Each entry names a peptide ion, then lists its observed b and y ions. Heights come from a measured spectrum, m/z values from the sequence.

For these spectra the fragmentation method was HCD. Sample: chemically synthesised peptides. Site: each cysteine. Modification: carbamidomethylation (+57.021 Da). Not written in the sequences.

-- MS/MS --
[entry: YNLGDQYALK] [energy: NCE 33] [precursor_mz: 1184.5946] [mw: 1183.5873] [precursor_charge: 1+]
m/z             Intensität [%]  Zuordnung
147.113         23              y1
260.197         31              y2
278.114         100             b2
331.234         42              y3
391.198         27              b3
448.219         8               b4
494.297         64              y4
563.246         27              b5
622.356         36              y5
691.305         29              b6
737.383         13              y6
794.404         22              y7
854.368         16              b7
907.488         20              y8
925.405         10              b8
1021.531        9               y9
1038.489        3               b9

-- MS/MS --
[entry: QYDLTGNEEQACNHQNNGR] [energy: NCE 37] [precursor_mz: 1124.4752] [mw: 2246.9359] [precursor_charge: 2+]
m/z             Intensität [%]  Zuordnung
232.140         41              y2
292.129         48              b2
346.183         44              y3
407.156         71              b3
460.226         92              y4
588.285         97              y5
725.344         78              y6
839.387         53              y7
999.417         76              y8
1070.454        100             y9
1198.513        50              y10
1327.556        54              y11
1456.598        36              y12
1728.710        36              y15

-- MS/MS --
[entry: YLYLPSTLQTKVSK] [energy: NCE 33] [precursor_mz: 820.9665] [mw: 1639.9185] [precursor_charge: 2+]
m/z             Intensität [%]  Zuordnung
147.113         2               y1
234.145         6               y2
277.155         100             b2
333.213         3               y3
440.218         53              b3
452.777         1               y8++
461.308         4               y4
496.293         1               y9++
544.819         26              y10++
553.302         3               b4
562.356         7               y5
601.361         6               y11++
650.355         1               b5
682.893         1               y12++
690.414         5               y6
739.435         1               y13++
803.499         4               y7
904.546         5               y8
991.578         6               y9
1088.631        91              y10
1201.715        10              y11
1364.778        8               y12
1407.788        1               b12
1477.862        1               y13

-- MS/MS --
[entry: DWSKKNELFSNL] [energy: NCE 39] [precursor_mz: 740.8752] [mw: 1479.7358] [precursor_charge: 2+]
m/z             Intensität [%]  Zuordnung
132.102         21              y1
246.145         42              y2
302.114         100             b2
333.177         11              y3
380.193         3               b6++
389.146         18              b3
444.714         3               b7++
480.245         3               y4
501.256         8               b8++
517.241         5               b4
618.306         3               b10++
645.336         11              b5
675.328         3               b11++
683.362         12              y11++
759.378         9               b6
888.421         15              b7
1001.505        9               b8
1179.637        3               y10